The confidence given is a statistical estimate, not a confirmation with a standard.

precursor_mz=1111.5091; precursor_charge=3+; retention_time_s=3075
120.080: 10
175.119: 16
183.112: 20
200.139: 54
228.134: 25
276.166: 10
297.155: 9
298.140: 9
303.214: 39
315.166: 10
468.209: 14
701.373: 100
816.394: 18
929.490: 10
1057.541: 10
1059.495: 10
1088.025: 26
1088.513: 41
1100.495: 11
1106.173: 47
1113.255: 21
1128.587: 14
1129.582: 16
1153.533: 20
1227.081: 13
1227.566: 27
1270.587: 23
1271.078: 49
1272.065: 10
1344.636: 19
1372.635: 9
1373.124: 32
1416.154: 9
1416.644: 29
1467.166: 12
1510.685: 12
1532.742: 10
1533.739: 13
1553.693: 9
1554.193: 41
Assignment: QVSSTSGFSFMGGNGENLGMCIAQLDPWDKR
Estimated confidence: 90%
Next best: none found
Chemical formula: C142H218N40O47S3
Calculated monoisotopic mass: 3331.5060 Da
Explained intensity: 41%
Cleavages seen: 10 of 30
Taxon: Akkermansia muciniphila
Residues whose order the peaks leave open: Q1-V2, S4-L18, G19-I22, P27-D29
Identified fragments: 120.080 = imm(F) | 175.119 = y1 | 200.139 = a2 | 228.134 = b2 | 297.155 = b3-H2O | 298.140 = b3-NH3 | 303.214 = y2 | 315.166 = b3 | 701.373 = y5 | 816.394 = y6 | 929.490 = y7 | 1057.541 = y8 | 1128.587 = y9 | 1129.582 = y9 iso1 | 1532.742 = y13 | 1533.739 = y13 iso1

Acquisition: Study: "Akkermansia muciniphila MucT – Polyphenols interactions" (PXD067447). The sample analysed here came from Akkermansia muciniphila ATCC BAA-835. Experimental condition: strain: MucT (ATCC BAA-835); material: cells; medium: basal medium; treatment: vehicle control; time: 12 h. For digestion, trypsin was used. Mass spectrometer Orbitrap Exploris 480, fragmentation HCD.